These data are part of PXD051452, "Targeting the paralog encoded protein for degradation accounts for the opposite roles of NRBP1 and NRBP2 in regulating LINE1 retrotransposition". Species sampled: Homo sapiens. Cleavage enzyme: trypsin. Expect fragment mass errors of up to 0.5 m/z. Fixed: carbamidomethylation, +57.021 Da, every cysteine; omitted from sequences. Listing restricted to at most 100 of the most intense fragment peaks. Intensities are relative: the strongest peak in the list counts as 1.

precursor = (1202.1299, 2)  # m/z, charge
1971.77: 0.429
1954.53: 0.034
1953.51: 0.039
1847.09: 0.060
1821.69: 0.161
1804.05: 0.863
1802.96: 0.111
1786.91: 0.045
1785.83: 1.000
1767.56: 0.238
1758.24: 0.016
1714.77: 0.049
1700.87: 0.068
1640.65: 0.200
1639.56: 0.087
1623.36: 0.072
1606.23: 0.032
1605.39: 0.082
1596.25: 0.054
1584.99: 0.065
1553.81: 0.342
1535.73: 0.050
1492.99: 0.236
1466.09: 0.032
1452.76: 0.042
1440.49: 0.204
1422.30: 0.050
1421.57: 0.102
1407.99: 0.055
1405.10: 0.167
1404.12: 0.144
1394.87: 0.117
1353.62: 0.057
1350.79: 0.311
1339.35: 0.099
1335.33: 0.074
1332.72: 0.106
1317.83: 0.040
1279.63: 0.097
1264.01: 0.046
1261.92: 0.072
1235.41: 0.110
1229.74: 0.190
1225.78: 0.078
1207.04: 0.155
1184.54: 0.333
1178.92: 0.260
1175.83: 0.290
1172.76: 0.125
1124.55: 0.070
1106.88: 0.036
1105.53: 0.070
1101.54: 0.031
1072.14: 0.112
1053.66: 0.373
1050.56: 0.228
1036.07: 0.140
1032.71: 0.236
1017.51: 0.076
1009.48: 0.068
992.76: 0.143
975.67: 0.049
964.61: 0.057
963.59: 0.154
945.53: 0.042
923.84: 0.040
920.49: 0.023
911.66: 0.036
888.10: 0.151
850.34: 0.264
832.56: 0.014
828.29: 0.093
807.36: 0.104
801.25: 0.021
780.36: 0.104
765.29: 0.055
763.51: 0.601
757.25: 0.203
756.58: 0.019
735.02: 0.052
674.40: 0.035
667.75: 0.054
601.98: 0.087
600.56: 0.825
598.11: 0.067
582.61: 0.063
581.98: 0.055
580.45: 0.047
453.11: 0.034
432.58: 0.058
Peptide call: DLSAAGIGLLAAATQSLSM[+31.9898]PASLGR (fairly confident, 90%)
Molecular formula: C101H175N29O36S
Theoretical neutral mass: 2402.2475 Da
Error: -0.9 ppm
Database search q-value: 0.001
From protein: Matrin-3 (MATR3, P43243)
Protein positions: 20-44
Organism: Homo sapiens
Neutral mass: 2402.245 Da
Stretches of unproven order: D1-L10, P20-A21, S22-R25
Fragment annotation: y4 (432.58), y6 (600.56), y7 (763.51), b9-H2O (780.36), y8-H2O (832.56), y8 (850.34), b10 (911.66), y9-H2O (945.53), y9 (963.59), y10-H2O (1032.71), y10 (1050.56), b12 (1053.66), b13-H2O (1106.88), b13 (1124.55), y11 (1178.92), b14 (1225.78), y12 (1279.63), y13-H2O (1332.72), y13 (1350.79), b15 (1353.62), y14 (1421.57), y15 (1492.99), b17 (1553.81), y17-H2O (1700.87), b19-H2O (1785.83), b19 (1804.05)